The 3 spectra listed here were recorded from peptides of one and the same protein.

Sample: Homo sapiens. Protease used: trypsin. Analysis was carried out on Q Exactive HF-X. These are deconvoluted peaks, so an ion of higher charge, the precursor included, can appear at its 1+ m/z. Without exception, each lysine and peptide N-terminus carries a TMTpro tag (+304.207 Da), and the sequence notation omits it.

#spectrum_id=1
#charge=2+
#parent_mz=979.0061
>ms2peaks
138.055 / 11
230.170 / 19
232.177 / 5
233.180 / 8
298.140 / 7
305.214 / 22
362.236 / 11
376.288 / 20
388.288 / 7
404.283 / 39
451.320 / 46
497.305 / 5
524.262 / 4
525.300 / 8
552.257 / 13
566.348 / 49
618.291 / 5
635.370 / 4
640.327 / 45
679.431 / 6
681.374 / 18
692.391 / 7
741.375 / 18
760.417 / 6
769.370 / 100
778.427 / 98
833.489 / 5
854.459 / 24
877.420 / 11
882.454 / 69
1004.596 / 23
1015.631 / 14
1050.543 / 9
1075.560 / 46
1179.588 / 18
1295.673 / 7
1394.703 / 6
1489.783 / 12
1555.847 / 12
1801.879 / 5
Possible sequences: {"GYDEIPAEPN[Deamidated]DK": 0.99}
Interpreted peaks: 769.370 -> b(4)+; 778.427 -> y(4)+; 882.454 -> b(5)+; 566.348 -> y(2)+; 451.320 -> y(1)+; 1075.560 -> y(7)+; 640.327 -> b(3)+; 854.459 -> a(5)+; 305.214 -> intact tag; 1179.588 -> b(8)+; 681.374 -> y(3)+; 741.375 -> a(4)+; 362.236 -> b(1)+; 1050.543 -> b(7)+; 525.300 -> b(2)+; 298.140 -> PAE internal; 760.417 -> y(4)-H2O+; 497.305 -> a(2)+

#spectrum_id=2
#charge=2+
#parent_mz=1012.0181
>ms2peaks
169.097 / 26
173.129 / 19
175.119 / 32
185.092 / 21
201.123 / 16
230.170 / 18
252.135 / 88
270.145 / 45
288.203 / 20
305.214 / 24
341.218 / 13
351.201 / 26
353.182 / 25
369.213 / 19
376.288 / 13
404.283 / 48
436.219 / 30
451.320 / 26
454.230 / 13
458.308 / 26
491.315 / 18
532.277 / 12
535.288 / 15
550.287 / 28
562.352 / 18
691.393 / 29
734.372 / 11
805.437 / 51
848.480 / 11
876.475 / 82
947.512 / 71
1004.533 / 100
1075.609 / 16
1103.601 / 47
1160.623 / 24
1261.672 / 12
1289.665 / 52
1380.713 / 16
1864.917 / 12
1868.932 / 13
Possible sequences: {"VSAENAAGVGEPSPATVY": 0.99}
Interpreted peaks: 1004.533 -> b(8)+; 252.135 -> PAT-H2O internal; 876.475 -> b(6)+; 947.512 -> b(7)+; 1289.665 -> b(11)+; 805.437 -> b(5)+; 404.283 -> b(1)+; 1103.601 -> b(9)+; 270.145 -> PAT internal; 691.393 -> b(4)+; 550.287 -> y(5)+; 169.097 -> PA internal; 353.182 -> PSPA internal; 305.214 -> intact tag; 1160.623 -> b(10)+; 185.092 -> PS internal; 369.213 -> PATV internal; 173.129 -> TV-CO internal; 562.352 -> b(3)+; 491.315 -> b(2)+; 1075.609 -> a(9)+; 201.123 -> TV internal; 454.230 -> PSPAT internal; 376.288 -> a(1)+; 532.277 -> y(5)-H2O+; 1261.672 -> a(11)+; 734.372 -> y(7)+; 848.480 -> a(6)+

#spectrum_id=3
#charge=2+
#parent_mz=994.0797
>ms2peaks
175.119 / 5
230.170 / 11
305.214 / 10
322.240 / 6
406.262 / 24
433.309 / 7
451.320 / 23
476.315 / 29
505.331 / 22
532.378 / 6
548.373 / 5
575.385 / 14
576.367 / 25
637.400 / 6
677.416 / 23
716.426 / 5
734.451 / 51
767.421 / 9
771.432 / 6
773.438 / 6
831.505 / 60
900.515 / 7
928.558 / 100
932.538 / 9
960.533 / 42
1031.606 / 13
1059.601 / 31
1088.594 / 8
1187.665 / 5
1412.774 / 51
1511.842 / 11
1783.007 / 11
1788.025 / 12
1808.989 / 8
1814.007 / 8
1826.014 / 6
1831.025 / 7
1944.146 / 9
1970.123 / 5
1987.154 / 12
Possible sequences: {"TVATGPEVPPPWK": 0.99}
Interpreted peaks: 928.558 -> y(5)+; 960.533 -> b(7)+; 1059.601 -> b(8)+; 576.367 -> b(3)+; 406.262 -> b(1)+; 677.416 -> b(4)+; 451.320 -> y(1)+; 505.331 -> b(2)+; 1031.606 -> a(8)+; 1987.154 -> parent+; 305.214 -> intact tag; 932.538 -> a(7)+; 433.309 -> y(1)-H2O+; 637.400 -> y(2)+; 548.373 -> a(3)+; 716.426 -> b(5)-H2O+

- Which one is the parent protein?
  Titin (TTN, Q8WZ42).